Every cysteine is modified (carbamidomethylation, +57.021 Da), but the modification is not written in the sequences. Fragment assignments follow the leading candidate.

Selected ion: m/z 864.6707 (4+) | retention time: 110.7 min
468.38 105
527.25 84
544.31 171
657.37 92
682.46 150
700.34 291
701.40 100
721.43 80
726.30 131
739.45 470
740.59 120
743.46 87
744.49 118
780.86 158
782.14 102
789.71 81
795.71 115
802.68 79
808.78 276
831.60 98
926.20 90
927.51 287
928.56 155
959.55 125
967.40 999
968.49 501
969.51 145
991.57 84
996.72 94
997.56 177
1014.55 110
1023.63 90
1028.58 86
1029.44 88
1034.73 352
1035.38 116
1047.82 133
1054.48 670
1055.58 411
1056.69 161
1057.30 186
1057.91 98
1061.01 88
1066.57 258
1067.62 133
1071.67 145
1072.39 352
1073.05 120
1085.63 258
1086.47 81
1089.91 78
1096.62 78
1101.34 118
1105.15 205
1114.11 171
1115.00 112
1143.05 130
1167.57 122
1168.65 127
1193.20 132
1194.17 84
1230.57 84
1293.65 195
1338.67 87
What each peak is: 468.38: y4+, 682.46: y6+ +TL, 739.45: y7+ +G, 927.51: y9+ +GM, 1014.55: y10+ +S, 1071.67: y11+ +G, 1057.30: b18++, 1193.20: b22++, 1293.65: b25++ +GSG, 1034.73: b30+++, 1072.39: b31+++ +I, 721.43: y7-H2O+, 1054.48: y11-NH3+, 997.56: y10-NH3+ or y29+++, 1085.63: b19++ or y22++, 1105.15: b20-H2O++ or y23-H2O++, 1114.11: b20++ or y23++, 740.59: y7+ iso1, 928.56: y9+ iso1, 1055.58: y11-NH3+ iso1
Candidates:
- K[Label:13C(6)15N(2)]EAESCDCLQGFQLTHSLGGGTGSGMGTLLISK[Label:13C(6)15N(2)] | 50%
- K[Label:13C(6)15N(2)]EAESCDCLQGFQLTHSLGGGTGSGMGTLLLSK[Label:13C(6)15N(2)] | 50%
Leucine and isoleucine cannot be told apart here.
Observed mass: 3454.654 Da

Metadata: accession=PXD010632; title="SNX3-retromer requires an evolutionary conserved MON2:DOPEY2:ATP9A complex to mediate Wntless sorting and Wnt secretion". In terms of species, the sample is from Homo sapiens. The study identifies interaction partners of the retromer-associated sorting nexin SNX3 in human cells to understand how SNX3-retromer sorts the Wnt chaperone Wntless. GFP, GFP-SNX3 and GFP-SNX12 expressing RPE-1 cells were SILAC-labelled, immunoisolated with GFP traps, pooled and analysed together in one multiplexed LC-MS/MS dataset. Conditions of this sample: strain: RPE-1; material: cell lysate; extract: GFP nanotrap immunoprecipitation; silac channels: GFP (light), GFP-SNX3 (medium), GFP-SNX12 (heavy). The peptides come from proteins digested with trypsin. The measurements used LTQ Orbitrap Velos as the mass spectrometer and CID for fragmentation. Fragment tolerance: 0.5 m/z.